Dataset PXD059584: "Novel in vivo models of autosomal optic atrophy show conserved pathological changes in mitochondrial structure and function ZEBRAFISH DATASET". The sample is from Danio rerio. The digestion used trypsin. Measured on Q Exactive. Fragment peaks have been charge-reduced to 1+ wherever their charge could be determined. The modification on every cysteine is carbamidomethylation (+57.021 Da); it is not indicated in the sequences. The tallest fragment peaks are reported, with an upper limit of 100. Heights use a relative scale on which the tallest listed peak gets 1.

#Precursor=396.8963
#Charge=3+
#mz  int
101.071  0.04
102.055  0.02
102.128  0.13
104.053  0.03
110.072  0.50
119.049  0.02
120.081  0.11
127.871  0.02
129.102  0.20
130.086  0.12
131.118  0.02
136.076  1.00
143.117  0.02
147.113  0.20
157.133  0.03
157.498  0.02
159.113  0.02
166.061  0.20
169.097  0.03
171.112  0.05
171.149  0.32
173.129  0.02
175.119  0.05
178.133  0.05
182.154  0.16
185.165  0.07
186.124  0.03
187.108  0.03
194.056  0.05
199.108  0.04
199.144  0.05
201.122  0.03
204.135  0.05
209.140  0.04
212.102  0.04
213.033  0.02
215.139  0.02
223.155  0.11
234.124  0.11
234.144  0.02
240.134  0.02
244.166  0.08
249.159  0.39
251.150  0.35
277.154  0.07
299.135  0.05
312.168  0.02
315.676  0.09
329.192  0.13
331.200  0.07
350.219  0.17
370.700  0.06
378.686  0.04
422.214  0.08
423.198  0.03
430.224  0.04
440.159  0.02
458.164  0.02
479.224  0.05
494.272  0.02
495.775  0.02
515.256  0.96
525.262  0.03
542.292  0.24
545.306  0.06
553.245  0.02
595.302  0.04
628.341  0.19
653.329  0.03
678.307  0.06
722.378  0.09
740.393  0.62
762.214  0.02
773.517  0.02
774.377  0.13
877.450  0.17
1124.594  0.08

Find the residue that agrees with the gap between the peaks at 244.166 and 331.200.
Delta = 87.034; match: serine (S) (residue mass 87.032).

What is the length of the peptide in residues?
It has 11 residues.

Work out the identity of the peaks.
- imm(H), 110.072
- y1-H2O+, 129.102
- y1-NH3+, 130.086
- y1+, 147.113
- a2+, 171.149
- b2+, 199.144
- y2+, 244.166
- PNS internal, 299.135
- y3+, 331.200
- VLH internal, 350.219
- y7++, 370.700
- y8-H2O++, 430.224
- y9++, 495.775
- y5-NH3+, 525.262
- y5+, 542.292
- y10++, 545.306
- y7-H2O+, 722.378
- y7+, 740.393
- y8+, 877.450

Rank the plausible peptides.
VVLHPTPNSPK (near certain)

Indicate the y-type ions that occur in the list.
y1, y2, y3, y5, y7, y8, y9 and y10.